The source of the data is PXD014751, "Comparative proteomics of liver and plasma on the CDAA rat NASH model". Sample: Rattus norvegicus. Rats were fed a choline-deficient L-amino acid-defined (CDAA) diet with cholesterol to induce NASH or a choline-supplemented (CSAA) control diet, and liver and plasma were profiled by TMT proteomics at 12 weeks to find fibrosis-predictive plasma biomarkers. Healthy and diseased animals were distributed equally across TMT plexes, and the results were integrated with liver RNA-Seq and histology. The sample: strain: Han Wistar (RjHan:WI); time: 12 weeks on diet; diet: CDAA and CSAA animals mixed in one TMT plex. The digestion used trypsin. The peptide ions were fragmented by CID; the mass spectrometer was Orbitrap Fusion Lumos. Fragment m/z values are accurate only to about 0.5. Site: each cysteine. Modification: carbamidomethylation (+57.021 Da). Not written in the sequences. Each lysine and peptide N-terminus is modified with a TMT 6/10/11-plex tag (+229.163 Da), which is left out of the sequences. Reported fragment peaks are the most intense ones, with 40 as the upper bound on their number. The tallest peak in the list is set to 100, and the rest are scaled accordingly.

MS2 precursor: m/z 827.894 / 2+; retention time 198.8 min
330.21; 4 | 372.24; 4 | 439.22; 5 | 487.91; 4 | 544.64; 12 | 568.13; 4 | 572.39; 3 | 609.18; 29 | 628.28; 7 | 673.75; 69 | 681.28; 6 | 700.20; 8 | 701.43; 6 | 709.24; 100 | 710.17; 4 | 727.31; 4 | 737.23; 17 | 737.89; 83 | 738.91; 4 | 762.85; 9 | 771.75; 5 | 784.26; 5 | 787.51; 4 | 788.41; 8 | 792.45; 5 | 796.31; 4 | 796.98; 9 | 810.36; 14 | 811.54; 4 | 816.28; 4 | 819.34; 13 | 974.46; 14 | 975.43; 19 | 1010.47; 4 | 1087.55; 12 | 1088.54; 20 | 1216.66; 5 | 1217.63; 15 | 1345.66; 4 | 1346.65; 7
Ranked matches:
* DVQECILEEAGY (confidence 90%)
PTMs: only the fixed ones | Calculated monoisotopic mass: 1653.7759 Da | Intensity explained: 10% | Backbone bonds with an ion: 5 of 11 | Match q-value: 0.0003 | Source protein: Cytochrome P450 2A2 (Cyp2a2, P15149) | Residues: 143-154 | Order taken from the database: D1-Q3, E4-I6, A10-Y12
Ion assignments:
y4: 439.22
y5: 568.13
b3: 572.39
y6: 681.28
b6: 974.46
b7: 1087.55
b8: 1216.66
b9: 1345.66